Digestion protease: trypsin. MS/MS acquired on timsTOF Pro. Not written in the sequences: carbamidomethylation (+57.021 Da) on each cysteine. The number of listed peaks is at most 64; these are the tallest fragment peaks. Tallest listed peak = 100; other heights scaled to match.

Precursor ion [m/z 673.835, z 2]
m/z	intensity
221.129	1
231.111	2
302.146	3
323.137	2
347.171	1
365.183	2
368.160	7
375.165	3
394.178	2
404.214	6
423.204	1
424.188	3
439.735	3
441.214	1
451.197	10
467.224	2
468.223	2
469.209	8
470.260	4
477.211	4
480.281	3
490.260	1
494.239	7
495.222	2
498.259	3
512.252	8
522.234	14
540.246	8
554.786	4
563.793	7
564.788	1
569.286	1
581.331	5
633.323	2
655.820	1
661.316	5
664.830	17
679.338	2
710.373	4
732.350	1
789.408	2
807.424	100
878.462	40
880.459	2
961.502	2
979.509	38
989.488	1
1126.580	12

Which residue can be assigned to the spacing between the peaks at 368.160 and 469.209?
Delta = 101.049; match: threonine (T) (residue mass 101.048).

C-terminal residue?
K = lysine.

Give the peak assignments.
{"y4": 480.281, "y5 +T": 581.331, "y6 +E": 710.373, "y7 +P": 807.424, "y7^2": 404.214, "y8 +A": 878.462, "y8^2": 439.735, "y9 +T": 979.509, "y9^2": 490.260, "y10 +F": 1126.580, "y10^2": 563.793, "b3 +GYF": 368.160, "b4 +T": 469.209, "b5 +A": 540.246, "y7-H2O": 789.408, "y9-H2O": 961.502, "y10-H2O^2": 554.786, "b4-H2O": 451.197, "b5-H2O": 522.234, "a4": 441.214, "a5": 512.252, "p-H2O^2": 664.830, "internal-PETGL": 498.259, "internal-PETGLY": 661.316}

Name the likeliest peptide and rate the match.
GYFTAPETGLYK
Est. probability: 0.99

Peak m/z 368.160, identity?
Peak at m/z 368.160, assigned b3: the first 3 residues (GYF), charge 1+.